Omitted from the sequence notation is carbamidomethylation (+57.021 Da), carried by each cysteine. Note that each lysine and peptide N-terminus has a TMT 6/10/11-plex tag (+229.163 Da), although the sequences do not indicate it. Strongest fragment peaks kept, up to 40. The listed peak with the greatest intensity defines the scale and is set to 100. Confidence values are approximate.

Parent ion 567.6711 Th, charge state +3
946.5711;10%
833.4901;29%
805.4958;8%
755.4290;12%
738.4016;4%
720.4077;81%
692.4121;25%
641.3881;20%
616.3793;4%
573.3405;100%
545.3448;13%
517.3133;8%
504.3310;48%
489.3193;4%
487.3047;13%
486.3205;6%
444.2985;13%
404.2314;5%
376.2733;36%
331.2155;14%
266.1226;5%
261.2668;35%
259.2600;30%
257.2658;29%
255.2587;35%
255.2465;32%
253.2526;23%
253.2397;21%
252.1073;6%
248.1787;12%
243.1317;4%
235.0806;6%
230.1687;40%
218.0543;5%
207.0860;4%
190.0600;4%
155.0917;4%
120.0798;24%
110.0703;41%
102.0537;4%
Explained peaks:
376.2733,y1
504.3310,y2
641.3881,y3
755.4290,y4
331.2155,b1
444.2985,b2
573.3405,b3
720.4077,b4
833.4901,b5
946.5711,b6
486.3205,y2-H2O
487.3047,y2-NH3
738.4016,y4-NH3
545.3448,a3
692.4121,a4
805.4958,a5
243.1317,int. LE
252.1073,int. NH
266.1226,int. HQ
102.0537,imm(E)
110.0703,imm(H)
120.0798,imm(F)
230.1687,cleaved tag
Best hit: TLEFILNHQK
Conf.: 99%
Precursor mass error: -6.6 ppm
Share of listed intensity explained: 68%
Bonds covered: 9 of 9
Source protein: NADH dehydrogenase [ubiquinone] 1 alpha subcomplex assembly factor 4 (MGAL_10B070690, A0A8B6G580)
Position in protein: 121-130
Species: Mytilus galloprovincialis
Precursor neutral mass: 1699.991 Da

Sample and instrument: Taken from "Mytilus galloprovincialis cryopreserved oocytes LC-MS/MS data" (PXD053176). The biological material was derived from Mytilus galloprovincialis. Conditions of this sample: material: oocytes; multiplexed conditions: seawater control, DMSO 1.5 M, ethylene glycol 1.5 M, each cryoprotectant with flash freezing or monitored slow freezing; fraction: 7. Digestion was done with trypsin. The mass spectrometer used for acquisition was LTQ Orbitrap Elite.